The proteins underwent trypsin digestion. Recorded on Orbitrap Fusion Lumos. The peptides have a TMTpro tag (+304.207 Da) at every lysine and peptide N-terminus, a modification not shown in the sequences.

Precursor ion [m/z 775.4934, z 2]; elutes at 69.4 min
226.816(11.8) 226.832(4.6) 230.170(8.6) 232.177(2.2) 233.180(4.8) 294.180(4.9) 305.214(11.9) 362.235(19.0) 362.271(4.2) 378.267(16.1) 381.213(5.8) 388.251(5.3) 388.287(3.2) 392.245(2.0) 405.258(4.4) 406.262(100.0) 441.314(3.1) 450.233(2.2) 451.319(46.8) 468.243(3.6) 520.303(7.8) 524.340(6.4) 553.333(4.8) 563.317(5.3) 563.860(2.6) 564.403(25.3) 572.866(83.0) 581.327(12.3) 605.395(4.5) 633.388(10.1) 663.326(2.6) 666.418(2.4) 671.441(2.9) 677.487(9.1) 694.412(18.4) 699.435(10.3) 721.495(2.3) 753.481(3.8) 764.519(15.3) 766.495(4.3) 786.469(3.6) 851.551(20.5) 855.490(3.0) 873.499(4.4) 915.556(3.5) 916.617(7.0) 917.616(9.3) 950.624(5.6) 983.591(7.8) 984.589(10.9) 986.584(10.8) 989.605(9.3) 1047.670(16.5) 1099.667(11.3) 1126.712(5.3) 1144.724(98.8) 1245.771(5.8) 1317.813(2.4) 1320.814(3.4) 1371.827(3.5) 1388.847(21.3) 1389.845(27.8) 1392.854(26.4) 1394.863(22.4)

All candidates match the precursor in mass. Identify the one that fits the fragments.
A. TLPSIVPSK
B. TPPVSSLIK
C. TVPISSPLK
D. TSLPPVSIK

B, namely TPPVSSLIK.

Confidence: 0.99
Peak identities:
294.18,int PPV
305.21,whole tag
378.27,a1
381.21,int PPVS
406.26,b1
451.32,y1
468.24,int PPVSS
524.34,y7^2+
563.86,y8-H2O^2+
564.40,y2
572.87,y8^2+
581.33,int PPVSSL
671.44,a4
677.49,y3
699.44,b4
764.52,y4
766.50,prec-H2O^2+
786.47,b5
851.55,y5
855.49,b6-H2O
873.50,b6
950.62,y6
986.58,b7
1047.67,y7
1099.67,b8
1126.71,y8-H2O
1144.72,y8